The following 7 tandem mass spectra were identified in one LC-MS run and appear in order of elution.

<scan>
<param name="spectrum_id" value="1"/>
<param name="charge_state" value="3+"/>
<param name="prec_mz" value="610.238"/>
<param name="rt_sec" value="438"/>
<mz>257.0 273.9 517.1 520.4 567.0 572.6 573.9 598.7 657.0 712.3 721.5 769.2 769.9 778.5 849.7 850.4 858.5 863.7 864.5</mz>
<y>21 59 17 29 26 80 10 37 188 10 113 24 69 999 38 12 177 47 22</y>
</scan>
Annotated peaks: y(8)++ at 520.4, y(11)++ at 657.0, y(12)++ at 721.5, y(13)++ at 778.5, y(14)++ at 858.5, y(14)+++ at 572.6, b(4) at 517.1, y(13)-H2O++ at 769.2
Proposed peptide: LC[+57.0215]NESGEC[+57.0215]C[+57.0215]GNGC[+57.0215]RR (prob. 90%)
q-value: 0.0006

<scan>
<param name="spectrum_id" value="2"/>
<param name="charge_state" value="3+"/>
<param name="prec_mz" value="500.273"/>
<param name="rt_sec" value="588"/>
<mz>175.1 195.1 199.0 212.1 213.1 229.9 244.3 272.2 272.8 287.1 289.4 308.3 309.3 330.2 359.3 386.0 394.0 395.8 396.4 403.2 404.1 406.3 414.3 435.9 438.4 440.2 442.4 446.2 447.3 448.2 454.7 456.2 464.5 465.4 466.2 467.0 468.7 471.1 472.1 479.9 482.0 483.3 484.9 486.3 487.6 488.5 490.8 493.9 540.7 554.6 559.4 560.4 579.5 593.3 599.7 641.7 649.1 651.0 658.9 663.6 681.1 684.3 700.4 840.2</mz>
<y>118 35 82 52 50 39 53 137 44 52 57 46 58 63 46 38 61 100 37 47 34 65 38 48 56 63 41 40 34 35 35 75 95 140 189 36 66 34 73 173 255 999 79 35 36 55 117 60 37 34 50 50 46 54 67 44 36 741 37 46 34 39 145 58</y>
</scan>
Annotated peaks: y(1) at 175.1, y(11)+++ at 395.8, y(12)++ at 651.0, y(13)++ at 700.4, b(2) at 199.0, b(8) at 840.2
Proposed peptide: VVDSRPADDGKAIR (prob. 99%)
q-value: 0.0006

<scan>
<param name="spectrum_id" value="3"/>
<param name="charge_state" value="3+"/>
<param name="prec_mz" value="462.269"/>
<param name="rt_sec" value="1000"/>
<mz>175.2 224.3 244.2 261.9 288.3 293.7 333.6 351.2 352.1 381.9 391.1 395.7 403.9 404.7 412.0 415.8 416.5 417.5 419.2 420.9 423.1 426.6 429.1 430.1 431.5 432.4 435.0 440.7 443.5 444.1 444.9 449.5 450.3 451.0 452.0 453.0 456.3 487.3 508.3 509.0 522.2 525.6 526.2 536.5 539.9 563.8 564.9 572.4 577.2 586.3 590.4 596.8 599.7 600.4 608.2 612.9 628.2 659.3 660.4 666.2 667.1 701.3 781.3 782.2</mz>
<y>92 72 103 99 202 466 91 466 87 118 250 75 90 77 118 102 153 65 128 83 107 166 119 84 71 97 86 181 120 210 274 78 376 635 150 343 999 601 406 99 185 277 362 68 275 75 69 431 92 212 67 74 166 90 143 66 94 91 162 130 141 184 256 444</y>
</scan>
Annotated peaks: y(1) at 175.2, y(2) at 288.3, y(4) at 487.3, y(5) at 586.3, y(5)++ at 293.7, y(6) at 701.3, y(6)++ at 351.2, y(7)++ at 415.8, y(8)++ at 451.0, y(9)++ at 508.3, y(10)++ at 572.4, b(11)-H2O++ at 596.8, precursor-H2O+++ at 456.3
Proposed peptide: QLKNAEDVAKLR (prob. 99%)
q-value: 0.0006

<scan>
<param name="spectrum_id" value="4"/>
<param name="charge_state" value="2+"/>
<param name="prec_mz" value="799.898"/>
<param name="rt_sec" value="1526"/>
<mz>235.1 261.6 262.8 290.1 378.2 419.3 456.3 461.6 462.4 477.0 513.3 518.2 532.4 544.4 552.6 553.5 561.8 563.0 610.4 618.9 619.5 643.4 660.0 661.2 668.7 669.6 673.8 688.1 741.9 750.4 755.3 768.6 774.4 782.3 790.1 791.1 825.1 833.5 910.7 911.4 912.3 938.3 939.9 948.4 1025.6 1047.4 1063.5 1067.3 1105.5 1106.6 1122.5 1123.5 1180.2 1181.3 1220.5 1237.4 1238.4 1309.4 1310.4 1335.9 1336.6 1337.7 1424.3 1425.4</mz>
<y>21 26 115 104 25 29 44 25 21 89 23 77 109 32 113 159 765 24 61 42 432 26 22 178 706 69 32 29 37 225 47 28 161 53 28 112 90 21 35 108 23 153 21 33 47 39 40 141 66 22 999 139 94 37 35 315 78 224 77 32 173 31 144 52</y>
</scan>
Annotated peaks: y(2) at 290.1, y(4) at 532.4, y(5) at 661.2, y(6) at 774.4, y(7) at 911.4, y(8)++ at 513.3, y(9) at 1122.5, y(9)++ at 561.8, y(10) at 1237.4, y(10)++ at 619.5, y(11) at 1336.6, y(11)++ at 668.7, y(12)++ at 750.4, b(2) at 262.8, b(4) at 477.0, b(6) at 688.1, b(7) at 825.1, b(8) at 938.3, b(9) at 1067.3, b(10) at 1180.2, b(11) at 1309.4, b(12) at 1424.3, y(9)-NH3 at 1105.5, y(9)-H2O++ at 552.6, y(10)-NH3 at 1220.5, a(2) at 235.1, y(7) isotope at 912.3, y(9)-NH3 isotope at 1106.6, y(9) isotope at 1123.5, b(10) isotope at 1181.3, y(10) isotope at 1238.4, b(11) isotope at 1310.4, y(11) isotope at 1337.7, b(12) isotope at 1425.4
Proposed peptide: VYVDPNHIELEDR (prob. 99%)
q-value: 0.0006

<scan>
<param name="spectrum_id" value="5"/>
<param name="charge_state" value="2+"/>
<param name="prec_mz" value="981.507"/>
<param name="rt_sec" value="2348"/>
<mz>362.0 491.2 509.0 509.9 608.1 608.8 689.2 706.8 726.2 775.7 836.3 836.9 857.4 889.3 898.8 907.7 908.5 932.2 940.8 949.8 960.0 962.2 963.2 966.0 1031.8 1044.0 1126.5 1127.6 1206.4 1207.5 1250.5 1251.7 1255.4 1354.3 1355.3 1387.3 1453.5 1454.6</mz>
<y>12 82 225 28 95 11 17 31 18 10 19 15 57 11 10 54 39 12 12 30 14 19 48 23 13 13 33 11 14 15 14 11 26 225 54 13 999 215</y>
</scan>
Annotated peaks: y(4) at 509.0, y(5) at 608.1, y(7) at 836.3, b(10) at 1126.5, b(11) at 1255.4, b(12) at 1354.3, b(13) at 1453.5, b(15)++ at 857.4, b(16)++ at 907.7, y(4)-H2O at 491.2, y(4) isotope at 509.9, b(10) isotope at 1127.6, b(12) isotope at 1355.3, b(13) isotope at 1454.6
Proposed peptide: IIGDYNHVTLEVVPYTE (prob. 99%)
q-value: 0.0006

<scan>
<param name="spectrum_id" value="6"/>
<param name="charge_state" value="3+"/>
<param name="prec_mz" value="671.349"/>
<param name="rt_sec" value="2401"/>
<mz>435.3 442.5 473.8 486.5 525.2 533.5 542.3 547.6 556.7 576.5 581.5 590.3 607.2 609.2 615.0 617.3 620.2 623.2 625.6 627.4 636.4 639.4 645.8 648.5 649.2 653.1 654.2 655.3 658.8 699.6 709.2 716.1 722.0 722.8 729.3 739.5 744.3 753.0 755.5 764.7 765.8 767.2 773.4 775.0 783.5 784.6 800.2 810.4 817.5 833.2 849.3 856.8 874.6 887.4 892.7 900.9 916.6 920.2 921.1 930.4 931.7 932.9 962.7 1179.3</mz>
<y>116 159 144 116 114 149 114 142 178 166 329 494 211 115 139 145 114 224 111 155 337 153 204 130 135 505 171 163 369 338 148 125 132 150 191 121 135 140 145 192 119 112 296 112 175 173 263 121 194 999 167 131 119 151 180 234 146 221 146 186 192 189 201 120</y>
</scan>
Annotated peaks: y(5) at 623.2, y(7) at 833.2, y(12)++ at 653.1, y(14)++ at 783.5, b(11)++ at 590.3, b(14)++ at 753.0, b(5)-H2O at 542.3, b(11)-H2O++ at 581.5
Proposed peptide: KNGFIFSSGQLPIDMETK (prob. 90%)
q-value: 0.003

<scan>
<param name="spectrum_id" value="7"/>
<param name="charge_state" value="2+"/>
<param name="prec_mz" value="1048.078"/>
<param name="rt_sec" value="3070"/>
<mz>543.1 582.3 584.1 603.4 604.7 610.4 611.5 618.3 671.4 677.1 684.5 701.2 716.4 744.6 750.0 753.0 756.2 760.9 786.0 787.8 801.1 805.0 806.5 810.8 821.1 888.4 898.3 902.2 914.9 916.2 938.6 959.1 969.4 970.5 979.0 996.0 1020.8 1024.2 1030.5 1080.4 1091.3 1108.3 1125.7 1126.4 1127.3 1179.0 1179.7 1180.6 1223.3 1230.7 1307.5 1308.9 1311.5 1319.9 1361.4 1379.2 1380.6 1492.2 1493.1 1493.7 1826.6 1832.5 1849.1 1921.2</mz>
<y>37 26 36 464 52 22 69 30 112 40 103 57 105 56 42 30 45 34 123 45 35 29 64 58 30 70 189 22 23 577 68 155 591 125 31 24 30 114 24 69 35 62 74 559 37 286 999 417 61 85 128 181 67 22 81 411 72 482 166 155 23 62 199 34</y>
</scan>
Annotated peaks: y(5) at 603.4, y(6) at 716.4, y(9) at 969.4, y(11) at 1179.7, y(12) at 1307.5, b(5) at 618.3, b(8) at 916.2, b(10) at 1126.4, b(11) at 1223.3, b(8)-H2O at 898.3, b(10)-H2O at 1108.3, b(13)-H2O at 1361.4, a(8) at 888.4, y(9) isotope at 970.5, b(10) isotope at 1127.3, y(11) isotope at 1180.6
Proposed peptide: LMEEDGLQPIPGVIPFIAR (prob. 90%)
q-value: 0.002

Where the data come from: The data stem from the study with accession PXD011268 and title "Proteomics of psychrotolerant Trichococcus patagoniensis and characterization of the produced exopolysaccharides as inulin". The sample material stems from Trichococcus patagoniensis. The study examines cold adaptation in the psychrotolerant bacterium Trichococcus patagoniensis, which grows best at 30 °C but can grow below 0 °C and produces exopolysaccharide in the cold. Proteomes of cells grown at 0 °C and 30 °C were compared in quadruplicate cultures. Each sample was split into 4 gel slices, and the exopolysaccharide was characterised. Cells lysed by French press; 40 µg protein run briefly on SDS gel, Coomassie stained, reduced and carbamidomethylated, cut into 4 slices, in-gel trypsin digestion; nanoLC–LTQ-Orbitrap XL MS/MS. Peptides were generated by digestion with trypsin. Which fragmentation method? CID. Expect fragment mass errors of up to 0.5 m/z.